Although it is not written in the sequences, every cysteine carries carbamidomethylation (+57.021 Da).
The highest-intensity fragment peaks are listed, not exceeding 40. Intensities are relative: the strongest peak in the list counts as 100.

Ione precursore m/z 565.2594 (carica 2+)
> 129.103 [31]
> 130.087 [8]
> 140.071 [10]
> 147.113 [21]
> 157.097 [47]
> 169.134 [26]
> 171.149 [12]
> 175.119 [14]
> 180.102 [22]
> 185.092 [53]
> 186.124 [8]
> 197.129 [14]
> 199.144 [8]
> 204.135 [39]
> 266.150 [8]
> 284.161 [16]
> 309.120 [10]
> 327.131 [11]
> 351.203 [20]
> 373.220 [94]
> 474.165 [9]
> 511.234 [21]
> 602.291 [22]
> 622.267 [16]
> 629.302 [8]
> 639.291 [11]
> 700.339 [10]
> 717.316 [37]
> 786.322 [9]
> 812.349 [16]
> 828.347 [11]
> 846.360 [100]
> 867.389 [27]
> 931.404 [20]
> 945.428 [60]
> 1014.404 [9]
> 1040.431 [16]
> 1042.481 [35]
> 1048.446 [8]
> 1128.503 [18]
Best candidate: SPVEDNDPTR
Confidence in the match: very high, 99%
Other possibilities: -
Modifications: none | Formula: C45H72N14O20 | Monoisotopic mass: 1128.5047 Da | Protein match: Uncharacterized protein (Tb03.28C22.650, Q57WB8) | Residues: 120-129 | Measured neutral mass: 1128.504 Da | Order not shown by the fragments: N6-D7, P8-T9
Matched peaks: a2 (157.097) | int(PV-CO) (169.134) | y1 (175.119) | b2 (185.092) | int(PV) (197.129) | b3-H2O (266.150) | b3 (284.161) | int(NDP) (327.131) | y3 (373.220) | y5 (602.291) | y6 (717.316) | y7-H2O (828.347) | y7 (846.360) | y8 (945.428) | y9 (1042.481)

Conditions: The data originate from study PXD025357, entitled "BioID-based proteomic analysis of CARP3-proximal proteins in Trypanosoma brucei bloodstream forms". Organism: Trypanosoma brucei. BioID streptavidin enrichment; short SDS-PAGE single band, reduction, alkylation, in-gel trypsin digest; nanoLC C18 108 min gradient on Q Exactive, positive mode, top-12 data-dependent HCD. The protease here was trypsin. What were the spectra measured on? Q Exactive. Fragment peaks have been charge-reduced to 1+ wherever their charge could be determined.